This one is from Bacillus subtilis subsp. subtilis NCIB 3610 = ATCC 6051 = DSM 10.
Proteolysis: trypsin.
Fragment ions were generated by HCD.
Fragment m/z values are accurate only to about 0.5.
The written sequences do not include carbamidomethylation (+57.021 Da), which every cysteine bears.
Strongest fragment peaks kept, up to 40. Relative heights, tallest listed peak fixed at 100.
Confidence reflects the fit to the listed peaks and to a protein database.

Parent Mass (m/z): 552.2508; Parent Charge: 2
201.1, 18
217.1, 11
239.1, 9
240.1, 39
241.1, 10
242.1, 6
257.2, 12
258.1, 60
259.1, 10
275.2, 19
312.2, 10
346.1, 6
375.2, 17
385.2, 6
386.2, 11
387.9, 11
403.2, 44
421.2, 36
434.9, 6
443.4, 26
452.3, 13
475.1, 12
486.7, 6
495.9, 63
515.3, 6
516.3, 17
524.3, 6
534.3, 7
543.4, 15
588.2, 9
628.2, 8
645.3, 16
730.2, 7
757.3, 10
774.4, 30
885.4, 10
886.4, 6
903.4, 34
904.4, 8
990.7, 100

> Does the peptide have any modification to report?
Yes, the following: cyclisation to pyroglutamate on the N-terminus.

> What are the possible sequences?
1. (pyro)-QYVTADMHR (probable)

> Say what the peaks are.
257.2: b2-H2O; 258.1: b2-NH3; 275.2: b2; 312.2: y2; 346.1: a3; 443.4: y3; 475.1: b4; 543.4: prec-H2O 2+; 730.2: y6; 774.4: b7-H2O

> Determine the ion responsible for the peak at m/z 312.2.
The peak at m/z 312.2 is y2: the last 2 residues (HR), charge 1+.